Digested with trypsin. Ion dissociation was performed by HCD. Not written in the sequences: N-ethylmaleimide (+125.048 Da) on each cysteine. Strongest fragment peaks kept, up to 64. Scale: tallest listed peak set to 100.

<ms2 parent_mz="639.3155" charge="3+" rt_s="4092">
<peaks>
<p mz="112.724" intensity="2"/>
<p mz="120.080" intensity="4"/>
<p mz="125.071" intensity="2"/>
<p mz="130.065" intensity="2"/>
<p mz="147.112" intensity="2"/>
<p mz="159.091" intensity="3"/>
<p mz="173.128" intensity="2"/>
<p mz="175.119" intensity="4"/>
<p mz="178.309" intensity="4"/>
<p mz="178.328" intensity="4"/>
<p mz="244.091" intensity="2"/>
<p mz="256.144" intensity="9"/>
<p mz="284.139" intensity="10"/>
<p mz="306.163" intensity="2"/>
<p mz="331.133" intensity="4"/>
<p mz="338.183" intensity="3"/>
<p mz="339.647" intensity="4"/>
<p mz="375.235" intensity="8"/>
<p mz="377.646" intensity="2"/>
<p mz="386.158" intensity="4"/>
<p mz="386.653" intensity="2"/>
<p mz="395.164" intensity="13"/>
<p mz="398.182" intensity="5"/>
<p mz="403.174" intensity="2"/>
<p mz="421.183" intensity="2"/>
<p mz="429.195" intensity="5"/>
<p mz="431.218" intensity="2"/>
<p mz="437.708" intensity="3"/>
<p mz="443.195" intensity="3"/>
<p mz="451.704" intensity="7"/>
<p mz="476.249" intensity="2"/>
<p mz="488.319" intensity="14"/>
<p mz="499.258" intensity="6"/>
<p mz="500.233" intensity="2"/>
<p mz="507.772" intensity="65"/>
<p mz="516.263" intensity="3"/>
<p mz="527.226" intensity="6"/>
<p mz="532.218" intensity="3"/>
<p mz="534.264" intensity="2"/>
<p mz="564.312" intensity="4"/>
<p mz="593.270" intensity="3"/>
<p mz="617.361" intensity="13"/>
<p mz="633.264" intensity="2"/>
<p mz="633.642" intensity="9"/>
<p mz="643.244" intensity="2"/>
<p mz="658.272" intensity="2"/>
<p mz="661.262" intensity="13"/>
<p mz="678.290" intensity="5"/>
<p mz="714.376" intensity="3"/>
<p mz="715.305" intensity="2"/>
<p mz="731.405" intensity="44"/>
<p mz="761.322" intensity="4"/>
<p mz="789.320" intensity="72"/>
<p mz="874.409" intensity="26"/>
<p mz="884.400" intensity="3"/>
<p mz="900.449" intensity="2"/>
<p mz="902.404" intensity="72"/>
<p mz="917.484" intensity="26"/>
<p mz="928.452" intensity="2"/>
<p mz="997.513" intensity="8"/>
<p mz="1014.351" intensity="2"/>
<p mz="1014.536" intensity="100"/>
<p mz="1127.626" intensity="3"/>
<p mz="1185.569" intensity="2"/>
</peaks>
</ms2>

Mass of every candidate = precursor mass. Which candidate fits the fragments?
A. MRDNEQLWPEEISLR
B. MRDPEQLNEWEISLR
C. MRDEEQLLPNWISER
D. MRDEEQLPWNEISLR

MRDEEQLPWNEISLR, option D. Series b and y, matched ions: 5 for A, 6 for B, 13 for C and 20 for D.

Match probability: 99%
Fragment annotation: 175.119 = y1 | 375.235 = y3 | 488.319 = y4 | 617.361 = y5 | 731.405 = y6 | 917.484 = y7 | 1014.536 = y8 | 507.772 = y8++ | 1127.626 = y9 | 564.312 = y9++ | 403.174 = b3 | 532.218 = b4 | 661.262 = b5 | 331.133 = b5++ | 789.320 = b6 | 395.164 = b6++ | 902.404 = b7 | 451.704 = b7++ | 500.233 = b8++ | 593.270 = b9++ | 714.376 = y6-NH3 | 900.449 = y7-NH3 | 997.513 = y8-NH3 | 499.258 = y8-NH3++ | 386.158 = b6-H2O++ | 386.653 = b6-NH3++ | 884.400 = b7-H2O | 443.195 = b7-NH3++ | 633.264 = a5 | 761.322 = a6 | 874.409 = a7 | 633.642 = precursor-NH3+++ | 244.091 = int NE | 256.144 = int PW-CO | 284.139 = int PW | 398.182 = int PWN | 527.226 = int PWNE | 159.091 = W immonium